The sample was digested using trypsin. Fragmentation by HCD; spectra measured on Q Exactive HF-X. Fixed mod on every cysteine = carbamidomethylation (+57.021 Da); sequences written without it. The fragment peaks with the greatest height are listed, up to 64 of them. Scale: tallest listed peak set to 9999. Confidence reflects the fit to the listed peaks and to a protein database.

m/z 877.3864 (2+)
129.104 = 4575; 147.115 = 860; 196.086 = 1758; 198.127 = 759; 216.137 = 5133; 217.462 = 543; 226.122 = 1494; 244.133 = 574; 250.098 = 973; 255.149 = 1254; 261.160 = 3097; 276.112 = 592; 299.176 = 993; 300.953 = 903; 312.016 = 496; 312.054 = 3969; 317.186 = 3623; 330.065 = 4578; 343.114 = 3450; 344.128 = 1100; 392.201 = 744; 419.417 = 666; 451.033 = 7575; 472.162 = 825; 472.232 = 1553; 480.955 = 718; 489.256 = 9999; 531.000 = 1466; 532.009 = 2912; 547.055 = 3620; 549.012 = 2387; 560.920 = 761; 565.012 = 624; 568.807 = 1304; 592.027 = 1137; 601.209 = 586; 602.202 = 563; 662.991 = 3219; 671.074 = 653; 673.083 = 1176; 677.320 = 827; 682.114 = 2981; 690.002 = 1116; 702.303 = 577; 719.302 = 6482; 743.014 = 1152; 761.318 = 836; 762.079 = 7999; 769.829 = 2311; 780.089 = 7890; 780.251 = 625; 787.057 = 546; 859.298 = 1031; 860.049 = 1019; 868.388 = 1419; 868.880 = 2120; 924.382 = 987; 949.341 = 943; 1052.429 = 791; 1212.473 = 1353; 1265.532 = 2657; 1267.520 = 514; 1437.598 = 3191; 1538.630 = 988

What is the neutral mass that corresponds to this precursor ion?
From (m/z − 1.00728) × 2 we get 1752.758 Da.

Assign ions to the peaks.
147.115: y(1) +K, 261.160: y(2) +N, 392.201: y(3) +M, 489.256: y(4) +P, 677.320: y(6) +GM, 924.382: y(8) +SC, 1212.473: y(10) +CQ, 1437.598: y(12) +PQ, 719.302: y(12) 2+, 1538.630: y(13) +T, 769.829: y(13) 2+, 216.137: b(2) +SK, 317.186: b(3) +T, 1265.532: b(11), 129.104: y(1)-H2O, 244.133: y(2)-NH3, 472.232: y(4)-NH3, 761.318: y(13)-NH3 2+, 198.127: b(2)-H2O, 299.176: b(3)-H2O, 868.388: prec-H2O 2+, 868.880: prec-NH3 2+

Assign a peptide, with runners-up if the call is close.
1. SKTPQCQSCGMPMNK, 0.90